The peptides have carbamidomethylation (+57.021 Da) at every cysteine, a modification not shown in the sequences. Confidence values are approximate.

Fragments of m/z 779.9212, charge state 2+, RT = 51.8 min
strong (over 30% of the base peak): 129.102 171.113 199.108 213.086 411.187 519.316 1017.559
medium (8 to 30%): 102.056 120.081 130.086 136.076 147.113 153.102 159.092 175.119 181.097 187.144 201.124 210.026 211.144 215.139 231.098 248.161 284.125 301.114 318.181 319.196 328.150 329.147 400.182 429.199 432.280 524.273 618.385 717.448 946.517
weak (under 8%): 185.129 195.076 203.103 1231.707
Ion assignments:
* 147.113 = y1
* 248.161 = y2
* 319.196 = y3
* 432.280 = y4
* 519.316 = y5
* 618.385 = y6
* 717.448 = y7
* 946.517 = y9
* 1017.559 = y10
* 1231.707 = y12
* 199.108 = b2
* 328.150 = b3
* 429.199 = b4
* 129.102 = y1-H2O
* 130.086 = y1-NH3
* 181.097 = b2-H2O
* 411.187 = b4-H2O
* 524.273 = b5-H2O
* 171.113 = a2
* 185.129 = int. IA
* 187.144 = int. TI-CO
* 201.124 = int. SL
* 203.103 = int. ET-CO
* 213.086 = int. ET-H2O
* 215.139 = int. TI
* 231.098 = int. ET
* 301.114 = int. AND
* 329.147 = int. NDV
* 400.182 = int. ANDV
* 102.056 = immonium E
First choice: (+42.01)-GVETIANDVVSLATK, confident, 99%
Mods: acetylation on the N-terminus; Monoisotopic mass: 1557.8250 Da; Mass error: +1.8 ppm; Cleavages seen: 12 of 14; From protein: Dihydrolipoyllysine-residue acetyltransferase component of pyruvate dehydrogenase complex, mitochondrial (DLAT, P10515); Protein positions: 533-547

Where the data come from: The sample is from Homo sapiens. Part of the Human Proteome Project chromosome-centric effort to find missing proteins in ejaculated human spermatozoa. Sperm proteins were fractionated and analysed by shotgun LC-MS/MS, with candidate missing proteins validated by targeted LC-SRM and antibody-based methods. Conditions of this sample: material: ejaculated spermatozoa. Digestion enzyme: trypsin. For these spectra the fragmentation method was HCD.